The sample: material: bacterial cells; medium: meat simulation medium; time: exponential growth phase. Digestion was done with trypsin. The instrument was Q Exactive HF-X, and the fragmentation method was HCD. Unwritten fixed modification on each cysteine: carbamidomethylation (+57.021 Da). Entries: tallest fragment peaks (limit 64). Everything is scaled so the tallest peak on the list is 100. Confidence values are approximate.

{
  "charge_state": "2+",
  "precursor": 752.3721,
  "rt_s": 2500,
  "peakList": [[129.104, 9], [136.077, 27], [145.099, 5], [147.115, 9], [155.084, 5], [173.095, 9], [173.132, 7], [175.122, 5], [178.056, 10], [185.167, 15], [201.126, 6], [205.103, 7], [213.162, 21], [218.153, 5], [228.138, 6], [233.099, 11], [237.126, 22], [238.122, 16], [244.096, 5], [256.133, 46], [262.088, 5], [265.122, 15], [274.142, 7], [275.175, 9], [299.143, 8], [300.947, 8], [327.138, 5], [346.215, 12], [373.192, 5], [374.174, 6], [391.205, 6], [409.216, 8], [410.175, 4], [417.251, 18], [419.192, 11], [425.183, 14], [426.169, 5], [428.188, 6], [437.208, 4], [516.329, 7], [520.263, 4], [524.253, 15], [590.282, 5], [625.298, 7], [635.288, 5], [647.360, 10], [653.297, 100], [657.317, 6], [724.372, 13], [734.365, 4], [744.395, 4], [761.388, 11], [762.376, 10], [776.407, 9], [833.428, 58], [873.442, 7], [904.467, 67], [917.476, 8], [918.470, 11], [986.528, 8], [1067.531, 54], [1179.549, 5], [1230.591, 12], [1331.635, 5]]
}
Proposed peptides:
* ATTYYAGEMVAAGAK, probability 99%
Chemical formula: C66H102N16O22S | Monoisotopic mass: 1502.7075 Da | Precursor mass error: +14.7 ppm | Intensity explained: 66% | Source protein: Cardiolipin synthase (cls, A0AAW9KB43)
Identified fragments: 147.115 [y1+], 218.153 [y2+], 275.175 [y3+], 346.215 [y4+], 417.251 [y5+], 647.360 [y7+], 776.407 [y8+], 833.428 [y9+], 904.467 [y10+], 1067.531 [y11+], 1230.591 [y12+], 1331.635 [y13+], 173.095 [b2+], 274.142 [b3+], 437.208 [b4+], 129.104 [y1-H2O+], 201.126 [y2-NH3+], 657.317 [y13-H2O++], 155.084 [b2-H2O+], 256.133 [b3-H2O+], 653.297 [b6-H2O+], 145.099 [a2+], 409.216 [a4+], 237.126 [int TY-CO], 265.122 [int TY], 299.143 [int YY-CO], 327.138 [int YY], 410.175 [int TYY-H2O], 428.188 [int TYY], 136.077 [imm Y]